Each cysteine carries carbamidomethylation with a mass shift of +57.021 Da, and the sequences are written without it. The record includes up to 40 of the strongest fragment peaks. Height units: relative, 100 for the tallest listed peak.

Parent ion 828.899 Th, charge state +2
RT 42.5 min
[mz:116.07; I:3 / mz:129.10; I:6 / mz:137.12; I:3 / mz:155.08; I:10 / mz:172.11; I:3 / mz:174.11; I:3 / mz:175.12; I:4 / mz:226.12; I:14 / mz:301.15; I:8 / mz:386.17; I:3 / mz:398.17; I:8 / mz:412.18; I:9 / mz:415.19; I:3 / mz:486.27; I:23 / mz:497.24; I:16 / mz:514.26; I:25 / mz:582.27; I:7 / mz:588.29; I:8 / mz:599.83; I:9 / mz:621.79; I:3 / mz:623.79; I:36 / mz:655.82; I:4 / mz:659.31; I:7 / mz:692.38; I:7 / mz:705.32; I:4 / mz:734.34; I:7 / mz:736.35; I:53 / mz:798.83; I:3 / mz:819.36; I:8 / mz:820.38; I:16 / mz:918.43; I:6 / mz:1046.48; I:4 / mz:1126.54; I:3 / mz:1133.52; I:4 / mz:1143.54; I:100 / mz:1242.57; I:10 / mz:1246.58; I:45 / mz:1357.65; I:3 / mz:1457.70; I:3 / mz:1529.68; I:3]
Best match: KGDNVPQVNGENTER
P(correct): 99%
Alternative assignments: n/a
Molecular formula: C66H109N23O27
Theoretical neutral mass: 1655.7863 Da
Explained intensity: 60%
Bonds covered: 9 of 14
Order not fixed by the main ion series: K1-G2, G10-E14
Annotation:
  175.12 y1
  226.12 int(PQ)
  301.15 b3
  386.17 int(GDNV)
  398.17 b4-NH3
  415.19 b4
  486.27 a5
  497.24 b5-NH3
  514.26 b5
  705.32 y6
  736.35 y13++
  819.36 y7
  820.38 precursor-NH3++
  918.43 y8
  1046.48 y9
  1143.54 y10

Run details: The sample was prepared from Homo sapiens. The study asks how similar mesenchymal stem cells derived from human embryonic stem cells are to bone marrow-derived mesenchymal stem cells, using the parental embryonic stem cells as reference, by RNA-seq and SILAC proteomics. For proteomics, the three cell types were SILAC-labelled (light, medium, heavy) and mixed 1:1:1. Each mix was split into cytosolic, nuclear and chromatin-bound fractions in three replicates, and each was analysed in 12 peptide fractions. Recorded for this sample: material: cultured cells; method: SILAC triplex (light, medium, heavy), Q Exactive HCD DDA; mixed cell types: embryonic stem cells, embryonic stem cell-derived MSC, bone marrow-derived MSC; extract: nuclear protein fraction; fraction: 2. Protease used: trypsin. Method used for fragmentation: HCD.